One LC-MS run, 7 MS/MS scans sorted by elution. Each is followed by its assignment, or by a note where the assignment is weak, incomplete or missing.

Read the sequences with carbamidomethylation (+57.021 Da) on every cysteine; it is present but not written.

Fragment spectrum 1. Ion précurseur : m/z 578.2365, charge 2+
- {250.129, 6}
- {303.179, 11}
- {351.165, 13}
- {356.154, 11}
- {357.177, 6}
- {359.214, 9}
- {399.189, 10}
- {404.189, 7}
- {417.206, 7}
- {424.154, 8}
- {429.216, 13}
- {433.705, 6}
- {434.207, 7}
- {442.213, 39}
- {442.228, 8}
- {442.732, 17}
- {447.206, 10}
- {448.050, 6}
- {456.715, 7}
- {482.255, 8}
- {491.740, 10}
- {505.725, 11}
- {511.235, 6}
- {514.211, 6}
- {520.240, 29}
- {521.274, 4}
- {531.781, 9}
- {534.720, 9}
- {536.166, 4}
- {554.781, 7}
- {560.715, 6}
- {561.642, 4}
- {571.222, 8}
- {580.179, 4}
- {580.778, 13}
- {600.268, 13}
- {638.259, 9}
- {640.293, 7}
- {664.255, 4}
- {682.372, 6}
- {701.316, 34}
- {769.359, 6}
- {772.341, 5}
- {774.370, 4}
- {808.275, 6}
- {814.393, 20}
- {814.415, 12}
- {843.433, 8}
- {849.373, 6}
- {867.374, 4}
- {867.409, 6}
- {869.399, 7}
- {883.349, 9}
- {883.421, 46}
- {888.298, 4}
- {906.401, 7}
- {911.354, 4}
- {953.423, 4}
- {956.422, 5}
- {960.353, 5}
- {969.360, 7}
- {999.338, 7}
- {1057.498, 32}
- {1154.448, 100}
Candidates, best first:
#1 SSS[+79.9663]LTCHQR | 95%
PTMs: phosphorylation on S3
Calculated mass: 1154.4540 Da
Ion assignments:
m/z 303.179: y2
m/z 600.268: y4
m/z 701.316: y5
m/z 351.165: y5^2
m/z 814.393: y6
m/z 534.720: y8^2
m/z 399.189: y6-17^2
m/z 883.421: y7-98
m/z 442.213: y7-98^2
m/z 357.177: b4-98

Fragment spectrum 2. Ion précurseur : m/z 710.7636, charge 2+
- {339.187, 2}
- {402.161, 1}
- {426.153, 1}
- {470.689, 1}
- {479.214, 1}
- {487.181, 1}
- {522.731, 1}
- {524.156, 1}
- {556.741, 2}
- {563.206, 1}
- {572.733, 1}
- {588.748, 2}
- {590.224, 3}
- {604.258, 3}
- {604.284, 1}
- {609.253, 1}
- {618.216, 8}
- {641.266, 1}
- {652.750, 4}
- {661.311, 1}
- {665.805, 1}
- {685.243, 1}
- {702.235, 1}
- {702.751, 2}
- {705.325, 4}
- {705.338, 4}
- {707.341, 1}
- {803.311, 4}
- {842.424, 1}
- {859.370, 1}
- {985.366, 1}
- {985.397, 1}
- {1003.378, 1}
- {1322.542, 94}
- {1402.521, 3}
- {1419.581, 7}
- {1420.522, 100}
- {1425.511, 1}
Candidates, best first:
#1 DYSDHPSGGS[+79.9663]YR | 45%
#2 DYSDHPS[+79.9663]GGSYR | 40%
These differ only in where the modification sits.
Ion assignments (top candidate):
m/z 803.311: y7
m/z 402.161: y7^2
m/z 470.689: y8^2
m/z 618.216: b5
m/z 705.325: y7-98
m/z 479.214: y9-98^2
m/z 522.731: y10-98^2
m/z 563.206: y10-17^2
m/z 604.258: y11-98^2
m/z 985.366: b10-98
m/z 590.224: a5
m/z 702.235: parent-17^2
m/z 1420.522: parent

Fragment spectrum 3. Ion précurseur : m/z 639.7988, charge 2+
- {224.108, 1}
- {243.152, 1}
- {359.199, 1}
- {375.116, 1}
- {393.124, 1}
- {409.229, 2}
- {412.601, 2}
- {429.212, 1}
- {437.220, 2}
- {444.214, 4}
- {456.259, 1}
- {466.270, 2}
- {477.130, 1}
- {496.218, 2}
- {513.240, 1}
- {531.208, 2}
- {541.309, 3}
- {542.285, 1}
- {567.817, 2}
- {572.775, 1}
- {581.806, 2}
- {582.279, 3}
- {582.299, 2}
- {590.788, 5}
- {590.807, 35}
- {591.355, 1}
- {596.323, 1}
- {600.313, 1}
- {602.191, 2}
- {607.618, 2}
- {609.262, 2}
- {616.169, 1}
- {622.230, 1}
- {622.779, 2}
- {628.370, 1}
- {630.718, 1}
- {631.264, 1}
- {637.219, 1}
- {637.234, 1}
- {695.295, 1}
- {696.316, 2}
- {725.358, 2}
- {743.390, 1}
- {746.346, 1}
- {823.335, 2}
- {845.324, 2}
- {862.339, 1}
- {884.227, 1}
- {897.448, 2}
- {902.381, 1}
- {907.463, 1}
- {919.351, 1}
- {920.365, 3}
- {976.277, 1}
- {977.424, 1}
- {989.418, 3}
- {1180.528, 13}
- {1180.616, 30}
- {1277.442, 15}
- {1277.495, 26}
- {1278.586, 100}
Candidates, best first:
#1 RQLS[+79.9663]EEPSPR | 90%
PTMs: phosphorylation on S4
Calculated mass: 1277.5765 Da
Ion assignments:
m/z 359.199: y3
m/z 456.259: y4
m/z 823.335: b6
m/z 596.323: b5-98
m/z 725.358: b6-98
m/z 902.381: b7-18
m/z 989.418: b8-18
m/z 590.807: parent-98^2
m/z 1278.586: parent

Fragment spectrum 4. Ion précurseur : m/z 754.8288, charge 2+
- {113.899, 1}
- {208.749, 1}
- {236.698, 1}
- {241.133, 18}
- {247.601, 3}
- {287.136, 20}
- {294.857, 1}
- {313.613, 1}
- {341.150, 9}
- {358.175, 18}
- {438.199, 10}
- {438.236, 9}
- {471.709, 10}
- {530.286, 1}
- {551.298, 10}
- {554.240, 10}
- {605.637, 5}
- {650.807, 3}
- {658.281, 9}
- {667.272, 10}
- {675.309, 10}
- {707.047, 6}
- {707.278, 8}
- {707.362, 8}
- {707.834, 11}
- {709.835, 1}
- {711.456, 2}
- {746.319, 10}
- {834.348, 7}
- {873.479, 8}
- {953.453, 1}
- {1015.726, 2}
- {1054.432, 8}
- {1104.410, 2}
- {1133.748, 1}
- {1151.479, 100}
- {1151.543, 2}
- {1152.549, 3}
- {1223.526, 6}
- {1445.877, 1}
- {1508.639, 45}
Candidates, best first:
#1 TGQAPGYSY[+79.9663]TAANK | 85%
PTMs: phosphorylation on Y9
Calculated mass: 1507.6344 Da
Ion assignments:
m/z 834.348: y7
m/z 1054.432: y9
m/z 1151.479: y10
m/z 287.136: b3
m/z 358.175: b4
m/z 675.309: b7
m/z 667.272: y12-17^2
m/z 341.150: b4-17
m/z 438.199: b5-17
m/z 658.281: b7-17
m/z 746.319: parent-17^2

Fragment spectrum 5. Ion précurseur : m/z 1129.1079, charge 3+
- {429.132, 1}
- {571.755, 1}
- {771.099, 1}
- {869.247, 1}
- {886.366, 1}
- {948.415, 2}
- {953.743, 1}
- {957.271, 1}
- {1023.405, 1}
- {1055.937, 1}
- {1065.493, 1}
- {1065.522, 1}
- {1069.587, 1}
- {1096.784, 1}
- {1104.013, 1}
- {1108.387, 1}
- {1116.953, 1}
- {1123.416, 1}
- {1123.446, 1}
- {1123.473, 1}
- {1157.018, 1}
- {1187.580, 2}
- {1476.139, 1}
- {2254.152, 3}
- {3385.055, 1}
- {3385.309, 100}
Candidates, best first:
#1 SDDES[+79.9663]PSTSSGSSDADQRDPAAPEPEEQEER | 25%
#2 S[+79.9663]DDESPSTSSGSSDADQRDPAAPEPEEQEER | 10%
#3 SDDESPS[+79.9663]TSSGSSDADQRDPAAPEPEEQEER | 5%
These differ only in where the modification sits.
Ion assignments (top candidate):
m/z 571.755: y9^2
m/z 948.415: y16^2
m/z 1157.018: y21^2
m/z 429.132: b4-18
m/z 1123.446: parent-17^3
m/z 3385.309: parent

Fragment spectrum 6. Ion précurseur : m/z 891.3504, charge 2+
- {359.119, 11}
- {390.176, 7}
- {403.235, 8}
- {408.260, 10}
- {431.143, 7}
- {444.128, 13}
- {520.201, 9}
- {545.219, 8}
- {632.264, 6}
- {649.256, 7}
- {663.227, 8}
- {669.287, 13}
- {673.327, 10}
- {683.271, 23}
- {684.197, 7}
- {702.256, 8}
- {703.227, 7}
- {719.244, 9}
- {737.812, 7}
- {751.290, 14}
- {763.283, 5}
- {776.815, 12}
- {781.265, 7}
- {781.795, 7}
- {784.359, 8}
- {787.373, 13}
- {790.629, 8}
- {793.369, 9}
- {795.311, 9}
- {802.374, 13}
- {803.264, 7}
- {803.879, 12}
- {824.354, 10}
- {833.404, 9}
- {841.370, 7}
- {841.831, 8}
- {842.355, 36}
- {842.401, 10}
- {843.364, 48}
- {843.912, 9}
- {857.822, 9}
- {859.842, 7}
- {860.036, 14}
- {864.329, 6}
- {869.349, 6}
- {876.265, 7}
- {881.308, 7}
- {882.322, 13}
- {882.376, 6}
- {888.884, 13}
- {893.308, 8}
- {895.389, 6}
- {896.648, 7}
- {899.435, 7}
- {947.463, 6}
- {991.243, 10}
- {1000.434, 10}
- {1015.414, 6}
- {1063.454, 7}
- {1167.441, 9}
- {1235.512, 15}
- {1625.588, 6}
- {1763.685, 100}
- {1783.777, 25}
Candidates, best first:
#1 SSDEENGPPSS[+79.9663]PDLDR | 45%
#2 SSDEENGPPS[+79.9663]SPDLDR | 15%
These differ only in where the modification sits.
Ion assignments (top candidate):
m/z 403.235: y3
m/z 869.349: y7
m/z 1063.454: y9
m/z 719.244: b7
m/z 795.311: y14-18^2
m/z 842.355: parent-98^2

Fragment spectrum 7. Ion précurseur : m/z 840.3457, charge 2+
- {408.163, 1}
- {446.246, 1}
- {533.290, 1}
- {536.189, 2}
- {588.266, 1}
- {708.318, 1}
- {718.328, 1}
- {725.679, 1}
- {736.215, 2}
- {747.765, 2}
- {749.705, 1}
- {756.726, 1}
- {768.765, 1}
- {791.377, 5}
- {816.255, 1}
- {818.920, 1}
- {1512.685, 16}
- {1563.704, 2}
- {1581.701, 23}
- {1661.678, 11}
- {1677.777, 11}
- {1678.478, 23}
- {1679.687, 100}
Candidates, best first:
#1 S[+79.9663]PRDPDANWDSPSR | 60%
Ion assignments:
m/z 708.318: y12^2
m/z 1512.685: y13
m/z 536.189: b4
m/z 1679.687: parent

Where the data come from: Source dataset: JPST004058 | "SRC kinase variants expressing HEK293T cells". Species: Homo sapiens. HEK293T cells expressing GFP-fused SRC kinase domain variants were compared with GFP-only control cells. Phosphopeptides were enriched and analysed by phosphoproteomics to study the effects of the variants. Recorded for this sample: strain: HEK293T; material: cell lysate; extract: TiO2 phosphopeptide enrichment. enzyme=trypsin.